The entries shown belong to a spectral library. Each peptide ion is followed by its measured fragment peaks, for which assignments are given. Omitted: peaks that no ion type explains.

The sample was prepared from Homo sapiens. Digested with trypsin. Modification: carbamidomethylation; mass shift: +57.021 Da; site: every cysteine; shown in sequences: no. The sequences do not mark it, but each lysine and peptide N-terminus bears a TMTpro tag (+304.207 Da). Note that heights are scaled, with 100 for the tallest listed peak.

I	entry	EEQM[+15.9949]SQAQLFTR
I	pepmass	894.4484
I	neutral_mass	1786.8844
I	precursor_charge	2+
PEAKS
175.119 (100) = y1
434.257 (89) = b1
563.300 (71) = b2
1290.645 (64) = y11-CH4SO
691.358 (63) = b3
1161.601 (54) = y10-CH4SO
950.504 (53) = y8
663.362 (48) = a3
1033.543 (44) = y9-CH4SO
774.396 (36) = b4-CH4SO
406.262 (35) = a1
259.140 (33) = y2-NH3
735.415 (30) = y6
423.235 (29) = y3
535.305 (28) = a2
1494.728 (25) = b10-H2O
1060.524 (21) = b7-CH4SO
158.092 (20) = y1-NH3
305.214 (20) = whole tag
1188.583 (19) = b8-CH4SO
406.209 (18) = y3-NH3
276.167 (18) = y2
120.081 (16) = Imm-F
Confidence: 0.99

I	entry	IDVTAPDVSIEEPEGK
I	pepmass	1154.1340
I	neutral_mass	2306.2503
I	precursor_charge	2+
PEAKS
533.325 (100) = b2
734.437 (100) = y4
418.298 (47) = b1
733.441 (44) = b4
508.341 (43) = y2
305.214 (41) = whole tag
632.393 (39) = b3
451.320 (36) = y1
804.478 (34) = b5
390.303 (27) = a1
715.432 (15) = b4-H2O
786.468 (15) = b5-H2O
1016.558 (12) = b7
213.087 (12) = PD internal
312.155 (11) = PDV internal
863.480 (10) = y5
992.522 (9) = y6
845.469 (8) = y5-H2O
604.399 (8) = a3
776.486 (6) = a5
399.187 (5) = PDVS internal
637.384 (5) = y3
1192.640 (5) = y8
705.448 (4) = a4
Confidence: 0.99

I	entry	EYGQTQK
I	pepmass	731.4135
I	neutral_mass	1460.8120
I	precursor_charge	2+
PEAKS
434.257 (100) = b1
451.320 (60) = y1
782.401 (40) = b4
680.426 (40) = y3
305.214 (40) = whole tag
579.379 (29) = y2
597.320 (28) = b2
406.262 (28) = a1
1028.572 (25) = y6
654.341 (22) = b3
865.506 (22) = y5
883.449 (20) = b5
1011.506 (17) = b6
754.405 (17) = a4
569.325 (16) = a2
562.351 (11) = y2-NH3
855.450 (9) = a5
808.485 (6) = y4
865.435 (6) = b5-H2O
993.495 (6) = b6-H2O
349.150 (5) = YGQ internal
101.071 (5) = Imm-Q
561.367 (4) = y2-H2O
983.510 (4) = a6
Confidence: 0.99

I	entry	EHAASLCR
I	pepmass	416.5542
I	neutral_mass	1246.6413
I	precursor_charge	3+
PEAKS
110.072 (100) = Imm-H
434.257 (65) = b1
571.315 (35) = b2
606.303 (24) = y5
543.321 (17) = a2
677.339 (17) = y6
535.266 (15) = y4
175.119 (14) = y1
318.123 (13) = y2-NH3
406.262 (12) = a1
305.214 (8) = whole tag
112.087 (5) = Imm-R-NH3
158.092 (4) = y1-NH3
642.352 (4) = b3
335.149 (3) = y2
448.233 (3) = y3
209.103 (3) = HA internal
431.207 (3) = y3-NH3
814.399 (2) = y7
230.114 (2) = AAS internal
407.703 (2) = y7²⁺
277.156 (2) = b2-H2O²⁺
274.122 (2) = LC internal
391.709 (2) = b5-H2O²⁺
181.108 (2) = HA-CO internal
Confidence: 0.99

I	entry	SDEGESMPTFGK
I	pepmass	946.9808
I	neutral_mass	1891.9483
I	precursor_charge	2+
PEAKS
853.510 (100) = y5
305.214 (61) = whole tag
508.341 (56) = y2
909.412 (54) = b6
507.273 (47) = b2
451.320 (44) = y1
822.379 (37) = b5
1040.453 (35) = b7
655.410 (30) = y3
891.402 (24) = b6-H2O
392.246 (24) = b1
636.316 (22) = b3
1022.441 (19) = b7-H2O
Confidence: 0.99

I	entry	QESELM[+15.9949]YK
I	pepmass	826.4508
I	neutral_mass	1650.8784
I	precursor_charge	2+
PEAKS
778.390 (100) = b4
451.320 (91) = y1
433.273 (77) = b1
891.474 (76) = b5
305.215 (72) = whole tag
614.383 (65) = y2
697.420 (58) = y3-CH4SO
562.315 (48) = b2
974.511 (45) = b6-CH4SO
649.347 (32) = b3
750.395 (31) = a4
863.480 (26) = a5
405.278 (24) = a1
1026.579 (20) = y6-CH4SO
1155.619 (19) = y7-CH4SO
1137.578 (16) = b7-CH4SO
534.321 (15) = a2
1038.510 (14) = b6
Confidence: 0.90